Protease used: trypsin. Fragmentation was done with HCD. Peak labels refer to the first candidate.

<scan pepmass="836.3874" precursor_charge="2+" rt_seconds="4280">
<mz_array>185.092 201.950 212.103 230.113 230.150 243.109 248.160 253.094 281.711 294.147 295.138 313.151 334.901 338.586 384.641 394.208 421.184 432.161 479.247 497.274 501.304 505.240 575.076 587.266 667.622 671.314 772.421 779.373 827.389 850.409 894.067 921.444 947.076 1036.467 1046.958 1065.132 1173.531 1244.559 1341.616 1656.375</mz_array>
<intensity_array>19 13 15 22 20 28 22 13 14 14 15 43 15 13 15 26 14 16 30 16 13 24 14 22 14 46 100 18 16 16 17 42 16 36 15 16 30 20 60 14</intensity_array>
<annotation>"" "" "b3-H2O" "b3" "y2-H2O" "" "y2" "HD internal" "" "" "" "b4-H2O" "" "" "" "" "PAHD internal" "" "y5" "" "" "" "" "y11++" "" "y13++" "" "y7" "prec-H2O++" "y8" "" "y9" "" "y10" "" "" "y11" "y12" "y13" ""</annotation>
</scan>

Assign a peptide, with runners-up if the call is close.
AGTTPAHDAANWSGSTK
Probability: 0.99

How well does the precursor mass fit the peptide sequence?
The theoretical value, m/z 836.3897, yields a relative error of -2.8 ppm.